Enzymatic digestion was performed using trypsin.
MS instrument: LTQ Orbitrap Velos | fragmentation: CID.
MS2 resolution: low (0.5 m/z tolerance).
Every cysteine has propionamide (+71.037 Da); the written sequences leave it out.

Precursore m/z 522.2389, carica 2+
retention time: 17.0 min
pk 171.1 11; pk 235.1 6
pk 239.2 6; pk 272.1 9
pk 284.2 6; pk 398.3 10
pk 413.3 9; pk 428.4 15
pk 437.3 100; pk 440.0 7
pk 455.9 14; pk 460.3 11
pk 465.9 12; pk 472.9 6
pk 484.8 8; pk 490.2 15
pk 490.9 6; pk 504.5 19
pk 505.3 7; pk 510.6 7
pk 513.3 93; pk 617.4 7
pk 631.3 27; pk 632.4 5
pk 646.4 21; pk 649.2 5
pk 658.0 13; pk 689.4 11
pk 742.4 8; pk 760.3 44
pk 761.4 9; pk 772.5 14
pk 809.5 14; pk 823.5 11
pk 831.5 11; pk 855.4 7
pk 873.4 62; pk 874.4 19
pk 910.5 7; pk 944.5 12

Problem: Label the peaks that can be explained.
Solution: 437.3 -> y4 or y8^2 | 513.3 -> parent-18^2 | 873.4 -> y8 | 760.3 -> y7 | 631.3 -> y6 | 874.4 -> y8 M+1 | 428.4 -> y8-18^2 | 455.9 -> b9^2 | 944.5 -> y9 | 823.5 -> b8 | 171.1 -> b2 | 761.4 -> y7 M+1 | 413.3 -> b4 | 742.4 -> y7-18 | 855.4 -> y8-18 | 910.5 -> b9 | 472.9 -> y9^2 | 284.2 -> b3 | 632.4 -> y6 M+1

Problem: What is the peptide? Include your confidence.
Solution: VAIEGHTDSD (prob. 90%)

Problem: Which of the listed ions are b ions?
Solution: b2, b3, b4, b8 and b9.

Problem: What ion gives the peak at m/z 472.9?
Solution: At m/z 472.9: y9^2, corresponding to the last 9 residues (AIEGHTDSD), charge 2+.

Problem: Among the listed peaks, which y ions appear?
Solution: y6, y7, y8 and y9.

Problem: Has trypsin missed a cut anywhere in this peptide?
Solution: Missed cleavages: none.